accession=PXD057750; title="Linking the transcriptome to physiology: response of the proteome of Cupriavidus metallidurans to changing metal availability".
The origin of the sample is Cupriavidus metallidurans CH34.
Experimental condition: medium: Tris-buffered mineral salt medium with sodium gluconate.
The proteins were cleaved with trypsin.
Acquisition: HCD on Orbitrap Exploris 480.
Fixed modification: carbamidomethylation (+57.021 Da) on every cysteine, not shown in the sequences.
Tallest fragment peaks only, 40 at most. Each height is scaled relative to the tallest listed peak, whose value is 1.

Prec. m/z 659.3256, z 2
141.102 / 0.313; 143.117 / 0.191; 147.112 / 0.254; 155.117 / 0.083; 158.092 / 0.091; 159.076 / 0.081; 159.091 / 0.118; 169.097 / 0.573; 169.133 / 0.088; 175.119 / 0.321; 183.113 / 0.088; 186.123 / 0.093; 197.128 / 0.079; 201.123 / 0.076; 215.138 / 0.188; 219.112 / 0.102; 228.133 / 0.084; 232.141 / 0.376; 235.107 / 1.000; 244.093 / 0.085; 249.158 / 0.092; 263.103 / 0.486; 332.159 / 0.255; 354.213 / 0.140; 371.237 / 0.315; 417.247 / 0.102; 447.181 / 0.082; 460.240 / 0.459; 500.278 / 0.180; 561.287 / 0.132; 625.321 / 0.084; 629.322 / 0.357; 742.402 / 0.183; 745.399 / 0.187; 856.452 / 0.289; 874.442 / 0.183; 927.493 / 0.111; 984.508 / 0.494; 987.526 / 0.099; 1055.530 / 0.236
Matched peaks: 235.107 -> a2 | 984.508 -> y9 | 263.103 -> b2 | 629.322 -> y5 | 175.119 -> y1 | 371.237 -> y3 | 856.452 -> y7 | 1055.530 -> y10 | 742.402 -> y6 | 500.278 -> y4 | 354.213 -> y3-NH3 | 927.493 -> y8 | 219.112 -> internal-FA | 158.092 -> y1-NH3 | 169.133 -> internal-PV-CO | 228.133 -> internal-NL | 197.128 -> internal-PV
Candidate: DFAGANLEEPVR (0.99)
Modified residues: none; Bond coverage: 9 of 11; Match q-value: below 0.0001; From protein: Aldo/keto oxidoreductase, NADP-binding (mocA, Q1LAP0); Residues: 126-137; Precursor neutral mass: 1316.637 Da; Order not shown by the fragments: D1-F2, P10-V11